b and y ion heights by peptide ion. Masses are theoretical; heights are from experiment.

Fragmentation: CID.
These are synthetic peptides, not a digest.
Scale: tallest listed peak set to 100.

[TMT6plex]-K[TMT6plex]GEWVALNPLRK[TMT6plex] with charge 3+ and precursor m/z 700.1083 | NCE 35
371.760	6	y4^2
376.276	31	y1
387.250	17	b3^2
428.782	2	y5^2
480.289	17	b4^2
485.324	4	y6^2
520.843	4	y7^2
529.824	31	b5^2
565.342	73	b6^2
570.377	4	y8^2
587.428	29	b1
621.884	29	b7^2
644.450	10	b2
645.461	6	y3
663.416	58	y9^2
678.906	100	b8^2
727.432	6	b9^2
727.938	2	y10^2
742.514	19	y4
756.448	27	y11^2
773.492	17	b3
783.974	4	b10^2
856.557	10	y5
862.025	35	b11^2
959.571	4	b4
969.641	15	y6
1040.678	10	y7
1058.640	4	b5
1129.677	8	b6
1139.746	4	y8
1242.761	10	b7
1325.826	2	y9
1356.804	8	b8

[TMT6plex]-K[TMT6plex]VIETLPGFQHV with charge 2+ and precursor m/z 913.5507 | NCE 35
383.204	2	y3
514.264	2	y9^2
530.272	4	y4
570.806	4	y10^2
571.881	14	b6^2
587.428	17	b1
620.407	4	b7^2
648.918	12	b8^2
684.346	69	y6
686.497	16	b2
722.452	10	b9^2
786.482	60	b10^2
797.430	19	y7
799.581	19	b3
855.011	100	b11^2
898.478	10	y8
928.623	19	b4
1027.521	5	y9
1029.671	29	b5
1140.605	4	y10
1142.755	89	b6
1239.808	6	b7
1296.829	6	b8
1443.898	12	b9
1571.956	22	b10

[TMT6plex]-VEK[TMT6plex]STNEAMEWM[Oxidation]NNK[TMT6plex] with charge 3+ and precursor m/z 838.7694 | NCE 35
329.239	3	b1
376.276	13	y1
408.273	1	b3^2
451.789	2	b4^2
458.281	4	b2
469.242	2	y5^2
490.319	7	y2
502.313	2	b5^2
533.763	2	y6^2
559.335	7	b6^2
599.283	1	y7^2
604.362	21	y3
623.856	26	b7^2
659.374	37	b8^2
724.895	29	b9^2
751.397	8	y4
756.345	2	y10^2
789.416	65	b10^2
806.868	100	y11^2
815.539	3	b3
882.456	30	b11^2
902.571	1	b4
937.476	10	y5
955.973	11	b12^2
1003.619	8	b5
1012.995	5	b13^2
1029.013	5	y13^2
1066.519	5	y6
1070.016	5	b14^2
1093.535	6	y14^2
1117.662	1	b6
1197.559	3	y7
1246.704	3	b7
1268.596	2	y8
1317.741	3	b8
1397.639	1	y9
1448.782	2	b9
1577.825	4	b10

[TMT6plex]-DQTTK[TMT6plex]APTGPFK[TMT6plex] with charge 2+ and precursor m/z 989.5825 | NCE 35
345.197	7	b1
376.276	14	y1
473.256	5	b2
473.782	1	y7^2
523.344	2	y2
552.327	2	b6^2
574.303	6	b3
620.397	18	y3
651.377	3	b8^2
652.411	6	y8^2
675.351	4	b4
677.418	28	y4
679.888	4	b9^2
702.934	9	y9^2
728.414	1	b10^2
753.458	7	y10^2
778.466	11	y5
801.948	5	b11^2
817.488	96	y11^2
875.519	100	y6
946.556	46	y7
1032.609	39	b5
1103.646	70	b6
1200.699	2	b7
1301.747	13	b8
1303.814	9	y8
1358.768	9	b9
1404.861	6	y9
1505.909	3	y10
1602.889	7	b11
1633.968	5	y11

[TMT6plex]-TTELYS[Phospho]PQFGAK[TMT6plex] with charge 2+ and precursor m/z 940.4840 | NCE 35
331.218	1	b1
376.276	14	y1
432.266	4	b2
447.313	3	y2
504.334	8	y3
561.308	11	b3
603.792	1	y8^2
651.403	11	y4
660.334	2	y9^2
674.392	12	b4
724.855	1	y10^2
775.379	2	y11^2
779.461	10	y5
837.456	26	b5
876.514	100	y6
1004.454	2	b6
1043.512	4	y7
1206.576	4	y8
1229.565	3	b8
1319.660	4	y9
1376.634	3	b9
1433.655	2	b10
1504.692	5	b11
1549.750	1	y11

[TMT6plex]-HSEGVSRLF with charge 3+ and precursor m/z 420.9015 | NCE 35
166.086	11	y1
184.118	8	b1^2
218.139	10	y3^2
227.634	15	b2^2
261.655	3	y4^2
279.170	7	y2
292.156	66	b3^2
311.190	17	y5^2
320.666	43	b4^2
339.700	3	y6^2
367.229	59	b1
370.200	21	b5^2
404.222	4	y7^2
413.716	2	b6^2
435.271	7	y3
447.738	6	y8^2
454.261	13	b2
491.767	11	b7^2
522.303	100	y4
548.309	13	b8^2
583.304	12	b3
621.372	15	y5
640.325	19	b4
678.393	91	y6
739.394	1	b5
807.436	4	y7
894.468	1	y8

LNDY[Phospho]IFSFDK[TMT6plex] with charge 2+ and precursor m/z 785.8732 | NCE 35
343.161	10	b3
376.276	76	y1
491.303	69	y2
493.281	1	y6^2
586.191	37	b4
614.796	6	y7^2
638.371	47	y3
672.310	23	y8^2
699.275	43	b5
725.403	99	y4
729.331	10	y9^2
846.343	27	b6
872.472	100	y5
933.375	9	b7
985.556	24	y6
1080.444	20	b8
1195.471	21	b9
1228.585	16	y7
1343.612	8	y8

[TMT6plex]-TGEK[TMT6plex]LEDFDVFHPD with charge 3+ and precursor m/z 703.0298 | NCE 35
231.098	6	y2
368.156	2	y3
494.316	1	b5^2
517.282	1	b3
558.837	6	b6^2
614.293	6	y5
616.350	28	b7^2
617.275	7	y10^2
689.885	2	b8^2
747.398	58	b9^2
796.932	53	b10^2
860.425	2	y12^2
870.466	100	b11^2
876.389	3	y7
938.996	43	b12^2
1739.926	1	b11

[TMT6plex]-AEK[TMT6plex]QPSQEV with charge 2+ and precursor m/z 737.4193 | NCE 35
301.207	3	b1
430.250	8	b2
458.287	17	b4^2
506.813	2	b5^2
550.329	14	b6^2
559.272	15	y5
614.359	44	b7^2
678.880	100	b8^2
687.331	34	y6
787.508	8	b3
915.566	29	b4
1044.589	10	y7
1099.651	3	b6
1173.631	5	y8
1227.710	1	b7

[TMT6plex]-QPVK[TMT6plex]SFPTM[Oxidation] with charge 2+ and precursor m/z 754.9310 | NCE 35
267.101	2	y2
358.229	45	b1
364.154	20	y3
455.282	2	b2
456.308	10	b4^2
499.824	11	b5^2
511.222	5	y4
554.350	10	b3
573.358	100	b6^2
576.320	12	y8^2
598.254	2	y5
621.884	10	b7^2
672.408	91	b8^2
911.608	8	b4
955.512	4	y6
998.640	8	b5
1145.708	42	b6
1151.633	54	y8
1343.809	2	b8

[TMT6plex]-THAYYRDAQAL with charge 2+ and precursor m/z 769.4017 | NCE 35
331.198	16	y3
433.224	1	b5^2
468.277	13	b2
511.274	13	b6^2
539.314	18	b3
568.788	100	b7^2
604.296	27	y10^2
668.336	94	b9^2
673.363	9	y6
702.377	17	b4
703.854	75	b10^2
836.426	15	y7
865.441	10	b5
999.489	29	y8
1021.542	2	b6
1070.526	29	y9
1136.569	5	b7
1207.585	42	y10
1335.664	2	b9

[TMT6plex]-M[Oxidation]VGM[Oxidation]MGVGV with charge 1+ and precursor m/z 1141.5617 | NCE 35
377.206	6	b1
476.274	9	b2
533.295	4	b3
666.295	2	y7
680.331	6	b4
765.363	8	y8
811.371	20	b5
868.393	12	b6
967.461	100	b7
1024.483	31	b8